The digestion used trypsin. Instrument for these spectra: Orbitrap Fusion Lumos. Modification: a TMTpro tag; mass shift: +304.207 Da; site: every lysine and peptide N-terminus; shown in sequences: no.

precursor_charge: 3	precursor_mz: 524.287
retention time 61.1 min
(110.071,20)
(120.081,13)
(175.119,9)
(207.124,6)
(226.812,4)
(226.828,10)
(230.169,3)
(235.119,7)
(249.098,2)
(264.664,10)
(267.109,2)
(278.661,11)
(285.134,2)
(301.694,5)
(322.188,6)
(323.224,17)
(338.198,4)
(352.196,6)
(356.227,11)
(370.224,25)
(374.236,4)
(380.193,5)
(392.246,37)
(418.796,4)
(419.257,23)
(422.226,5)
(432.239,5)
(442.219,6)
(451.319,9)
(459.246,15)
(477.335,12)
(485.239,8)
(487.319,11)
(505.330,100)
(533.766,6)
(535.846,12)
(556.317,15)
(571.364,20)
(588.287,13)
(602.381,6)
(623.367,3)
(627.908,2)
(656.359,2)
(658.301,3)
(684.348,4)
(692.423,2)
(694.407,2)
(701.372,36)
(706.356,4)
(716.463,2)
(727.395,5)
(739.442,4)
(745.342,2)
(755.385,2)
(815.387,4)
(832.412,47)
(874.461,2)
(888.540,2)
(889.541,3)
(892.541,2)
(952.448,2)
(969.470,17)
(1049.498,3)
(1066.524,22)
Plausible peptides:
1. SIPHMLEHFR: 0.99
Calculated monoisotopic mass: 1569.8411 Da
Backbone bonds with an ion: 9 of 9
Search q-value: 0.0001
Neutral mass: 1569.839 Da
Order not fixed by the main ion series: none
Peak identities: imm(H) 110.071, imm(F) 120.081, y1 175.119, internal PH-CO 207.124, internal PH 235.119, internal EH-H2O 249.098, internal EH 267.109, internal HF 285.134, y2 322.188, b4^2+ 370.224, internal LEH 380.193, b1 392.246, y3-NH3 442.219, y3 459.246, a2 477.335, y7^2+ 485.239, b2-H2O 487.319, b2 505.330, y8^2+ 533.766, y4 588.287, b3 602.381, y5-NH3 684.348, y5 701.372, b4 739.442, internal PHMLEH 745.342, y6-NH3 815.387, y6 832.412, y7-NH3 952.448, y7 969.470, y8-NH3 1049.498, y8 1066.524